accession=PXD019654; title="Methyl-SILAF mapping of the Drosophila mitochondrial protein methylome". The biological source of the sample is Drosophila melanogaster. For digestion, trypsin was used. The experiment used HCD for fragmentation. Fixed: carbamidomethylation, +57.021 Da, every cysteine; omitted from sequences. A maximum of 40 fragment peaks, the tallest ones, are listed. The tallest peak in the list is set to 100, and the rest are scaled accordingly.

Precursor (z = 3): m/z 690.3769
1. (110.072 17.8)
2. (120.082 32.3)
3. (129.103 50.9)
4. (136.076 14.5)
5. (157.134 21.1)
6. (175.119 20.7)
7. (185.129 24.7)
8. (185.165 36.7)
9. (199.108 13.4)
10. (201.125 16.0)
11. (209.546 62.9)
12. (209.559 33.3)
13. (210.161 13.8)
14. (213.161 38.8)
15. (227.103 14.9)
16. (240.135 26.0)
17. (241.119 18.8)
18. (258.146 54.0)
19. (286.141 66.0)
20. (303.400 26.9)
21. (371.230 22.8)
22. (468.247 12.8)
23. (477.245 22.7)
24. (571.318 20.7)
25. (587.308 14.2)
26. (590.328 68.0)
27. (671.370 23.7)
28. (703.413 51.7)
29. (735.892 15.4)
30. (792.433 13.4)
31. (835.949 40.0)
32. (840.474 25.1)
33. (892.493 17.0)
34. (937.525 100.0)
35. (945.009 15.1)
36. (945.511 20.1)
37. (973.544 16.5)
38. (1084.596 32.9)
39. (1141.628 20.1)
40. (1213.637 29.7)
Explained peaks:
175.12,y1 +R
477.25,y4 +NST
590.33,y5 +L
703.41,y6 +I
840.47,y7 +H
937.53,y8 +P
1084.60,y9 +F
1213.64,y10 +E
671.37,y11++ +K
735.89,y12++ +E
792.43,y13++ +L
835.95,y14++ +S
892.49,y15++ +L
286.14,b3 +N(+0.98)GL
468.25,b5-H2O
258.15,a3
201.13,int(LS)
371.23,int(LEK)
110.07,immonium H
120.08,immonium F
Likeliest peptide: N(+0.98)GLLSLEKEFPHILNSTR (very likely, 95%)
Chemical formula: C92H149N25O29; Calculated monoisotopic mass: 2068.0953 Da; Precursor mass error: +6.6 ppm; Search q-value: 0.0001; Protein match: (S)-3-amino-2-methylpropionate transaminase (Gabat, Q8MYV0); Location: 404-421; Residues the ladder does not order: N1-L3, N15-T17